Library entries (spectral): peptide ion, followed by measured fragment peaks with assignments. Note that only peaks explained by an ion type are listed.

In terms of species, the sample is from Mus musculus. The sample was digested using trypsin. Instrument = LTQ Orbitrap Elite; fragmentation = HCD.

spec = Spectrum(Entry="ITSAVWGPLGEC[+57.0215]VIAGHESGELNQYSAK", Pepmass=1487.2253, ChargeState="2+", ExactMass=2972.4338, mz=[305.1817, 355.1981, 359.1933, 373.2084, 444.2823, 454.2609, 468.2459, 472.2775, 640.3363, 658.3573, 710.3478, 715.3763, 823.4330, 1009.4893, 1096.5225, 1130.0391, 1158.5441, 1225.5665, 1251.5863, 1362.6223, 1419.6479, 1478.2363, 1478.7360, 1490.6802, 1603.7635], abundance=[55, 61, 70, 63, 34, 33, 57, 84, 30, 31, 47, 36, 28, 27, 52, 63, 86, 51, 100, 35, 94, 31, 81, 95, 43], label=["y3", "b4-H2O", "int TSAV", "b4", "a5", "b5-H2O", "y4", "b5", "b6-H2O", "b6", "y6", "b7", "y7", "y9", "y10", "y21 2+", "y22 2+", "y11", "y23 2+", "y12", "y13", "parent-H2O 2+", "parent-H2O 2+ M+1", "y14", "y15"])
Estimated confidence: 0.99

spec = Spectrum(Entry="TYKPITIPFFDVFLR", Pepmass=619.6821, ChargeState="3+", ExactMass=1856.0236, mz=[120.0807, 136.0756, 175.1187, 217.1334, 237.1233, 245.1285, 288.2023, 294.1812, 312.1916, 343.6978, 393.2109, 425.2757, 435.2719, 440.2864, 507.2241, 520.7823, 534.3403, 603.3484, 649.3665, 686.3875, 704.3978, 796.4345, 799.4675, 817.4815, 943.5023, 1040.5543], abundance=[24, 8, 12, 39, 9, 33, 5, 7, 8, 6, 5, 13, 17, 7, 14, 100, 30, 5, 40, 35, 41, 87, 15, 56, 51, 89], label=["immonium F", "immonium Y", "y1", "int PF-CO", "a2", "int PF", "y2", "int PIT-H2O", "int PIT", "b6-H2O 2+", "b3", "int PITI", "y3", "int KPIT", "int PFFD", "y8 2+", "y4", "b5", "y5", "b6-H2O", "b6", "y6", "b7-H2O", "b7", "y7", "y8"])
Estimated confidence: 0.99